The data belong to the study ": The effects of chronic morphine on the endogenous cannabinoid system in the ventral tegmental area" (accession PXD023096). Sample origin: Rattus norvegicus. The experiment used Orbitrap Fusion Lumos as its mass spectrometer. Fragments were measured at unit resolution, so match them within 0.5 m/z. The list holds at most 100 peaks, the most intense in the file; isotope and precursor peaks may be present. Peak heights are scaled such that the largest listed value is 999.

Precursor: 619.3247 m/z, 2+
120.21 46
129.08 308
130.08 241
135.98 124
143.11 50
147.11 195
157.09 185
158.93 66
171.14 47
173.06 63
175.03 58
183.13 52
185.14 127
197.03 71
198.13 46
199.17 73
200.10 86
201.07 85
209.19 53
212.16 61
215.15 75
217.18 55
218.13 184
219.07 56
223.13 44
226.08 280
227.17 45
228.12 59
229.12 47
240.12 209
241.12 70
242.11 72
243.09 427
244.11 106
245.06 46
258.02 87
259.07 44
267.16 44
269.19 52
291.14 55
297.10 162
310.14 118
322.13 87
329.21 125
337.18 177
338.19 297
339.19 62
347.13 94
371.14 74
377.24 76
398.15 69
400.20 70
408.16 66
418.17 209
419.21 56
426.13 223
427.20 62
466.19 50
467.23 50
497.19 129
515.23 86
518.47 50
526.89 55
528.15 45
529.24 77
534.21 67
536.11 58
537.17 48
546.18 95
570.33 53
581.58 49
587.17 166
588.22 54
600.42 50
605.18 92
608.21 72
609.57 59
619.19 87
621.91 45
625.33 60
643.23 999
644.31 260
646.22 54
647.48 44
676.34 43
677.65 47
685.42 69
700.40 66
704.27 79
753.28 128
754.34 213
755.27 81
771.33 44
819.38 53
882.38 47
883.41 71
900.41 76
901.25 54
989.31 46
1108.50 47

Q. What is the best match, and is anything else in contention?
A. {"(-17.03)-QLLEQPQAEAK": "99%"}

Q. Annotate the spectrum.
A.
129.08: y1-H2O+
147.11: y1+
197.03: a2+
200.10: y2-H2O+
218.13: y2+
310.14: a3+
322.13: y6++
329.21: y3-H2O+
338.19: b3+
347.13: y3+
400.20: y4-H2O+
418.17: y4+
419.21: y4+ iso1
467.23: b4+
528.15: y5-H2O+
529.24: y5-NH3+
546.18: y5+
625.33: y6-H2O+
643.23: y6+
644.31: y6+ iso1
753.28: y7-H2O+
754.34: y7-NH3+
755.27: y7-NH3+ iso1
771.33: y7+
882.38: y8-H2O+
883.41: y8-NH3+
900.41: y8+
901.25: y8+ iso1
1108.50: y10-H2O+